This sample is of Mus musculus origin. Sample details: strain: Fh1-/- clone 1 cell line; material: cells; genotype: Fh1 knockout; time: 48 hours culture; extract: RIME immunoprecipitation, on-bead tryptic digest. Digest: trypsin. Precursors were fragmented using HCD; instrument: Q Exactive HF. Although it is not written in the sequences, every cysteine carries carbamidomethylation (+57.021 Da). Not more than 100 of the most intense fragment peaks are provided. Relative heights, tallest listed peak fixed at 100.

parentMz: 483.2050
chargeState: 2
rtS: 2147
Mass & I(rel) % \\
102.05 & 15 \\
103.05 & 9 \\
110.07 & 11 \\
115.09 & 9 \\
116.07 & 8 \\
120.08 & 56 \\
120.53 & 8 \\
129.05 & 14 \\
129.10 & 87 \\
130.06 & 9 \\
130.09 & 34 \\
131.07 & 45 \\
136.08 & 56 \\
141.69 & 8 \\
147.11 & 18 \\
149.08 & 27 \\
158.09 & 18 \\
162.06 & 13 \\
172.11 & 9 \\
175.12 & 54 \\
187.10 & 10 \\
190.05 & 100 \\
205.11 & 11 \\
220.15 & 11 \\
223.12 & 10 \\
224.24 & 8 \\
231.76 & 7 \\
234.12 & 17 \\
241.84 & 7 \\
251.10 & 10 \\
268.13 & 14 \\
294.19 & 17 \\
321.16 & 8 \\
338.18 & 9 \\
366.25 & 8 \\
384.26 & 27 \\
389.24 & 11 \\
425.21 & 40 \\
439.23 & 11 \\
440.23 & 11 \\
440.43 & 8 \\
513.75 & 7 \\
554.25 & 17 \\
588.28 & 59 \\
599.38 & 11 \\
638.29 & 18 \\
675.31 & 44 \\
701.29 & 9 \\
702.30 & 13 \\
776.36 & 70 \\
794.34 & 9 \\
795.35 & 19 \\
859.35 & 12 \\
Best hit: [Acetyl]-M[Oxidation]TSYSYR
Probability: 0.99
Modified residues: acetylation on the N-terminus and oxidation on M1 | Calculated mass: 964.3960 Da | Error: -0.6 ppm | Bond coverage: 6 of 6 | Protein match: Keratin, type I cytoskeletal 19 (Krt19, P19001) | Location: 1-7 | Precursor neutral mass: 964.395 Da | Order taken from the database: none
Fragment annotation: y1 (175.12), y2 (338.18), y3 (425.21), y4 (588.28), y5 (675.31), y6 (776.36), b1 (190.05), y1-NH3 (158.09), y2-NH3 (321.16), a1 (162.06), int(SY) (251.10), Imm-Y (136.08)